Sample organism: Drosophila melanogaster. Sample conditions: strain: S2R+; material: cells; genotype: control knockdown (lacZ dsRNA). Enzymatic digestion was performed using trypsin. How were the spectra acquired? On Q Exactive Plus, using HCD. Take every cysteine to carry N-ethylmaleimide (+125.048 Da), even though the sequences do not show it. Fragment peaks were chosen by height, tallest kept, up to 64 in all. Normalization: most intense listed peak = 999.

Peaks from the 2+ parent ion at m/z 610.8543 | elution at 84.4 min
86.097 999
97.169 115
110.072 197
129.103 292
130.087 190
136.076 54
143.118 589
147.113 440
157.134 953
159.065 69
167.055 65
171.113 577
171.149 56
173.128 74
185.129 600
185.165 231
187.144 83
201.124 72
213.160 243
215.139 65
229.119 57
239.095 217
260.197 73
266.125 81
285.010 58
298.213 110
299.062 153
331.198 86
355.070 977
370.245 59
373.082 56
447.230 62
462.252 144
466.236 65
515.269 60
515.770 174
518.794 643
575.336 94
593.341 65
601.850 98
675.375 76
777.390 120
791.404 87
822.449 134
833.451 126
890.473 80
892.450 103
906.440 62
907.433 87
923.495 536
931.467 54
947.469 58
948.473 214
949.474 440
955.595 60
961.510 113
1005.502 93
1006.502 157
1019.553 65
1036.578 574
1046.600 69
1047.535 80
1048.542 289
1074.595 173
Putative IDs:
1) AIITYRDQLK (0.99)
Mods: none | Chemical formula: C55H93N15O16 | Monoisotopic mass: 1219.6925 Da | Matched intensity: 51% | Protein: Enhancer of mRNA-decapping protein 4 homolog (Ge-1, Q9VKK1) | Species: Drosophila melanogaster
What each peak is: [(86.10, "L/I immonium"), (157.13, "a2"), (518.79, "y8++"), (185.13, "b2"), (1036.58, "y8"), (923.50, "y7"), (147.11, "y1"), (129.10, "y1-H2O"), (130.09, "y1-NH3"), (1074.60, "b9"), (462.25, "y7++"), (822.45, "y6"), (833.45, "b7"), (961.51, "b8"), (298.21, "b3"), (601.85, "p-H2O++"), (575.34, "y9++"), (187.14, "int(IT-CO)"), (260.20, "y2"), (1046.60, "a9"), (1019.55, "y8-NH3"), (215.14, "int(IT)"), (370.25, "y3-H2O"), (136.08, "Y immonium")]